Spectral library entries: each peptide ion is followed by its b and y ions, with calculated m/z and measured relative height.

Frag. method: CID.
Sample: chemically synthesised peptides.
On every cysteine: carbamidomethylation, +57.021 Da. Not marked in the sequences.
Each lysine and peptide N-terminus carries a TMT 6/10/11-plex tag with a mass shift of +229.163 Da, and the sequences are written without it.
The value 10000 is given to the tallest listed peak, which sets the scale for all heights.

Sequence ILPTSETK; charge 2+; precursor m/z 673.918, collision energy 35
343.254 ... 4199 b1, 376.276 ... 500 y1, 446.253 ... 200 y6++, 456.338 ... 5498 b2, 477.323 ... 1500 y2
502.795 ... 300 y7++, 606.366 ... 300 y3, 654.439 ... 200 b4, 693.398 ... 500 y4, 741.471 ... 200 b5
794.446 ... 500 y5, 870.513 ... 900 b6, 891.498 ... 10000 y6, 971.561 ... 300 b7, 1004.583 ... 3899 y7

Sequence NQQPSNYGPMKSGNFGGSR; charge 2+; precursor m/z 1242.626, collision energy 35
344.213 ... 300 b1, 376.194 ... 400 y4, 472.272 ... 2800 b2, 523.262 ... 700 y5, 600.330 ... 7300 b3
637.305 ... 700 y6, 694.327 ... 2000 y7, 712.369 ... 500 y12++, 781.359 ... 3999 y8, 784.415 ... 1000 b5
793.901 ... 400 y13++, 850.922 ... 1100 y14++, 852.451 ... 1200 b11++, 894.438 ... 700 y15++, 898.458 ... 3401 b6
942.965 ... 5298 y16++, 981.499 ... 700 b14++, 1006.994 ... 100 y17++, 1055.033 ... 900 b15++, 1061.521 ... 4900 b7
1071.023 ... 800 y18++, 1083.544 ... 700 b16++, 1118.543 ... 2300 b8, 1138.617 ... 3000 y9, 1155.571 ... 2800 b18++
1215.596 ... 700 b9, 1269.657 ... 400 y10, 1346.636 ... 700 b10, 1366.710 ... 3899 y11, 1423.731 ... 10000 y12
1586.795 ... 3799 y13, 1700.838 ... 1500 y14, 1703.894 ... 2200 b11, 1787.870 ... 600 y15, 1790.926 ... 1100 b12
1847.947 ... 300 b13, 1884.922 ... 7202 y16

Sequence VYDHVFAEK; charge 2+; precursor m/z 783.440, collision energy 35
329.239 ... 1100 b1, 376.276 ... 2400 y1, 480.279 ... 100 y6++, 492.302 ... 800 b2, 505.318 ... 900 y2
531.284 ... 500 b7++, 576.355 ... 1899 y3, 595.806 ... 100 b8++, 607.329 ... 10000 b3, 619.324 ... 200 y8++
723.424 ... 4600 y4, 744.388 ... 2300 b4, 822.492 ... 1500 y5, 843.456 ... 2300 b5, 959.551 ... 8999 y6
990.525 ... 1100 b6, 1061.562 ... 600 b7, 1074.578 ... 1100 y7, 1190.604 ... 1300 b8, 1237.641 ... 1899 y8

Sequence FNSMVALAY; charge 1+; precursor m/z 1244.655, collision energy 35
377.239 ... 100 b1, 491.282 ... 500 b2, 578.314 ... 1200 b3, 709.354 ... 3401 b4, 808.422 ... 5698 b5
879.460 ... 9102 b6, 992.544 ... 10000 b7, 1063.581 ... 9800 b8

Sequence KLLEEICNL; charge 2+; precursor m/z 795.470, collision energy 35
406.175 ... 400 y3, 471.823 ... 700 b4++, 536.344 ... 3101 b5++, 587.428 ... 500 b1, 592.886 ... 2600 b6++
672.902 ... 3799 b7++, 700.512 ... 400 b2, 729.923 ... 10000 b8++, 777.345 ... 400 y6, 813.596 ... 400 b3
942.639 ... 600 b4, 1071.681 ... 900 b5, 1184.766 ... 1400 b6, 1344.796 ... 300 b7

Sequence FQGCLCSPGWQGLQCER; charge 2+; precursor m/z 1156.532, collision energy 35
377.239 ... 1000 b1, 464.192 ... 400 y3, 505.297 ... 1600 b2, 562.319 ... 700 b3, 592.251 ... 700 y4
705.335 ... 500 y5, 722.349 ... 2400 b4, 762.356 ... 2900 y6, 835.433 ... 2600 b5, 890.415 ... 1899 y7
904.387 ... 900 y15++, 968.417 ... 600 y16++, 995.464 ... 4399 b6, 1076.494 ... 1000 y8, 1082.496 ... 6201 b7
1133.516 ... 1400 y9, 1179.549 ... 100 b8, 1230.568 ... 10000 y10, 1236.570 ... 1100 b9, 1317.600 ... 4399 y11
1422.650 ... 1801 b10, 1477.631 ... 3501 y12, 1550.708 ... 2600 b11, 1590.715 ... 2100 y13, 1607.730 ... 700 b12
1720.814 ... 1200 b13, 1750.746 ... 800 y14, 1807.767 ... 2500 y15, 1848.872 ... 700 b14, 1935.826 ... 1200 y16